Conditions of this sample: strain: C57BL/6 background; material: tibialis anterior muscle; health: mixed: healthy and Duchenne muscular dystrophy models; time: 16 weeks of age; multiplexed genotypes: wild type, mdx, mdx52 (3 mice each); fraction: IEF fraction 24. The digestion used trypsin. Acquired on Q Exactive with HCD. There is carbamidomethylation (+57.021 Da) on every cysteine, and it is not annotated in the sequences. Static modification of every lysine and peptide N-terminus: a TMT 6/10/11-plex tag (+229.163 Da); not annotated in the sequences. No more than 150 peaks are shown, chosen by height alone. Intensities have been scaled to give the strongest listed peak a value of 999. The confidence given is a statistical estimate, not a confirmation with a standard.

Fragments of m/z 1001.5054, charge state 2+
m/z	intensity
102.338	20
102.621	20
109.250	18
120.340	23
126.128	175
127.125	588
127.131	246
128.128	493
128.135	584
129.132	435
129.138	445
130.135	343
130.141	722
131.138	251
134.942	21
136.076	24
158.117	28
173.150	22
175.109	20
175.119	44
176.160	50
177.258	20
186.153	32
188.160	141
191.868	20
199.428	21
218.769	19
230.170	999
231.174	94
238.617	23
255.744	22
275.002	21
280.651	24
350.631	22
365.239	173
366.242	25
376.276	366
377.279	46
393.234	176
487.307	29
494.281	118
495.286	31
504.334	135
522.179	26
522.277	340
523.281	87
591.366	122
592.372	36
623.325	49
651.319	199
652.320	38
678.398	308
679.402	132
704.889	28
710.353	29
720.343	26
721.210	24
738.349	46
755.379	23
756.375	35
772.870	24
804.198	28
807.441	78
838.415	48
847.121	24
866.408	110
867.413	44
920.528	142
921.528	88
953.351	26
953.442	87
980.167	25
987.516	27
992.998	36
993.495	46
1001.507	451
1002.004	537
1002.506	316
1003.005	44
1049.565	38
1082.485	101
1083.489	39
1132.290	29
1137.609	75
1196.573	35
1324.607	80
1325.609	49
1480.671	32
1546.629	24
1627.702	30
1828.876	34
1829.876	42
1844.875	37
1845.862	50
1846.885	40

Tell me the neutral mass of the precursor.
The value is 2000.996 Da, the product of (m/z − 1.00728) and 2.

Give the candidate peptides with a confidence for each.
#1 YEESQSELESSQK (firm, 99%)

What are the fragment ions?
m/z 126.128: tag reporter
m/z 127.125: tag reporter
m/z 127.131: tag reporter
m/z 128.128: tag reporter
m/z 128.135: tag reporter
m/z 129.132: tag reporter
m/z 129.138: tag reporter
m/z 130.135: tag reporter
m/z 130.141: tag reporter
m/z 131.138: tag reporter
m/z 136.076: imm. Y
m/z 230.170: whole tag
m/z 231.174: whole tag isotope
m/z 365.239: a1
m/z 366.242: a1 isotope
m/z 376.276: y1
m/z 377.279: y1 isotope
m/z 393.234: b1
m/z 487.307: y2-NH3
m/z 494.281: a2
m/z 495.286: a2 isotope
m/z 504.334: y2
m/z 522.277: b2
m/z 523.281: b2 isotope
m/z 591.366: y3
m/z 592.372: y3 isotope
m/z 623.325: a3
m/z 651.319: b3
m/z 652.320: b3 isotope
m/z 678.398: y4
m/z 679.402: y4 isotope
m/z 710.353: a4
m/z 720.343: b4-H2O
m/z 738.349: b4
m/z 807.441: y5
m/z 838.415: a5
m/z 866.408: b5
m/z 867.413: b5 isotope
m/z 920.528: y6
m/z 921.528: y6 isotope
m/z 953.442: b6
m/z 992.998: p-NH3 2+
m/z 993.495: p-NH3 2+ isotope
m/z 1001.507: p 2+
m/z 1002.004: p 2+ isotope
m/z 1002.506: p 2+ 2nd isotope
m/z 1003.005: p 2+ 3rd isotope
m/z 1049.565: y7
m/z 1082.485: b7
m/z 1083.489: b7 isotope
m/z 1324.607: b9
m/z 1325.609: b9 isotope
m/z 1480.671: b11-H2O

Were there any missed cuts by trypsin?
Missed sites: 0.

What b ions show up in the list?
b1, b2, b3, b4, b5, b6, b7 and b9.

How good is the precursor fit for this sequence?
The calculated value is m/z 1001.5045, and the resulting error is +0.9 ppm.

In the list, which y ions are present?
y1, y2, y3, y4, y5, y6 and y7.